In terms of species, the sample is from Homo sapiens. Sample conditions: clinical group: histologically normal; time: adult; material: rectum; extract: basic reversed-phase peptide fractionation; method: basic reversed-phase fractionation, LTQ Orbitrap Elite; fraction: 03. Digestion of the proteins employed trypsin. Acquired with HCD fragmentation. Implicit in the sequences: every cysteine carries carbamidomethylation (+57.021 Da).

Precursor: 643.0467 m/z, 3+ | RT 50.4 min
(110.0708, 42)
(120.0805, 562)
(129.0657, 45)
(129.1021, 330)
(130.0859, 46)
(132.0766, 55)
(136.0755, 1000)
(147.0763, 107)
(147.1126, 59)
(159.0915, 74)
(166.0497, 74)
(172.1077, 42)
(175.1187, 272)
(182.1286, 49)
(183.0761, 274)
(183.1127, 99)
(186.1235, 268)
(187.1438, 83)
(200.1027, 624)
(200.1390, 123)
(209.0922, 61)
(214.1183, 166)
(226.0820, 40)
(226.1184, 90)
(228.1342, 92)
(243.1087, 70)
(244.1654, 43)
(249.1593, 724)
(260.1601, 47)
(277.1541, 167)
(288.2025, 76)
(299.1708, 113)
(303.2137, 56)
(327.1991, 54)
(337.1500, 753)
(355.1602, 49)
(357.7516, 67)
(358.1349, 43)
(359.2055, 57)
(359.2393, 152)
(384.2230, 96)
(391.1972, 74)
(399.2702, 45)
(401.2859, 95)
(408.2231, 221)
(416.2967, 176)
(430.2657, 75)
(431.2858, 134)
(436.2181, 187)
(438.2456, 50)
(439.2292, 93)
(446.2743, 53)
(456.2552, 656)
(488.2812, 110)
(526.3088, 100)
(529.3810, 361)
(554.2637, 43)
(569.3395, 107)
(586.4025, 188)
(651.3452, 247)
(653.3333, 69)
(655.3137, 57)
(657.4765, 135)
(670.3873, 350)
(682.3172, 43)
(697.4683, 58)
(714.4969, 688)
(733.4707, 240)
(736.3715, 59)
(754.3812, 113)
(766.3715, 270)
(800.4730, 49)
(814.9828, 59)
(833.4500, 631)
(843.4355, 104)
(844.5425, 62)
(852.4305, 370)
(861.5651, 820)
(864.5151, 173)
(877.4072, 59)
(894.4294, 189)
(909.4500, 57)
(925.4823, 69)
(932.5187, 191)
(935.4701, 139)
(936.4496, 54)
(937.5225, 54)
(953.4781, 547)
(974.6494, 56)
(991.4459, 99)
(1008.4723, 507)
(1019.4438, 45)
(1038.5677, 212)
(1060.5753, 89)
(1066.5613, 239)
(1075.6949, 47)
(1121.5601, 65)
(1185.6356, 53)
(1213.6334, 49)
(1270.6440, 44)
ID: AQVARPGGDTIFGKIIRK - 99%
PTMs: none | Monoisotopic mass: 1926.1163 Da | Precursor error: +1.0 ppm | Matched intensity: 40% | Measured neutral mass: 1926.118 Da
Fragment annotation:
y1	147.1126
y2	303.2137
y3	416.2967
y4	529.3810
y5	657.4765
y6	714.4969
y6 2+	357.7516
y7	861.5651
y7 2+	431.2858
y8	974.6494
y9	1075.6949
y15 2+	814.9828
y16 2+	864.5151
b2	200.1027
b3	299.1708
b5	526.3088
b9	852.4305
b10	953.4781
b11	1066.5613
b12	1213.6334
b13	1270.6440
y1-H2O	129.1021
y1-NH3	130.0859
y3-NH3	399.2702
y3-NH3 2+	200.1390
y6-NH3	697.4683
y7-NH3	844.5425
b2-NH3	183.0761
b10-H2O	935.4701
b10-NH3	936.4496
a2	172.1077
a10	925.4823
a11	1038.5677
a12	1185.6356
int. IFGK	446.2743
imm(F)	120.0805